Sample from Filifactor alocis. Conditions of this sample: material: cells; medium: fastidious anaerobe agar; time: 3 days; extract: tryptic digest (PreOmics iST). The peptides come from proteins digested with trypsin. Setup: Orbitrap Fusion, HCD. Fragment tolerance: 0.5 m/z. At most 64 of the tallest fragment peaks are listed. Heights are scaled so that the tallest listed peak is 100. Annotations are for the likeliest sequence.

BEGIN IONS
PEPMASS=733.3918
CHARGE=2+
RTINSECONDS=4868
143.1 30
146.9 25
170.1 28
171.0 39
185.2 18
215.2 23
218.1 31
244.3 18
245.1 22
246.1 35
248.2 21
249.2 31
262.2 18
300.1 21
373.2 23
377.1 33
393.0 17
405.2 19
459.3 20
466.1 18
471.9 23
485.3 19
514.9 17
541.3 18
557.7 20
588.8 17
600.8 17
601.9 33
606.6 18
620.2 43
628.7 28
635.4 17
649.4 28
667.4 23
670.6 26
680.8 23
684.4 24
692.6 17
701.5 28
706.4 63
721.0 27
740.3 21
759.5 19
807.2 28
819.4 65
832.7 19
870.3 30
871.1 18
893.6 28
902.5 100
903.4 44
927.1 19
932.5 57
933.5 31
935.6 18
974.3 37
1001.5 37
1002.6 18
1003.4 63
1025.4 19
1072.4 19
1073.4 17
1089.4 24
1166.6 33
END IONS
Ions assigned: 143.1 -> a2, 146.9 -> y1, 171.0 -> b2, 248.2 -> y2, 300.1 -> b3, 706.4 -> y6, 819.4 -> y7, 932.5 -> y8, 933.5 -> y8 isotope, 1003.4 -> y9, 1166.6 -> y10
Best candidate: GIEYAILTDEITK
Estimated probability: 99%
Could also be: none found
Modifications: none
Formula: C66H108N14O23
Monoisotopic mass: 1464.7712 Da
Error: -1.5 ppm
Explained intensity: 25%
Order not shown by the fragments: G1-I2, T8-I11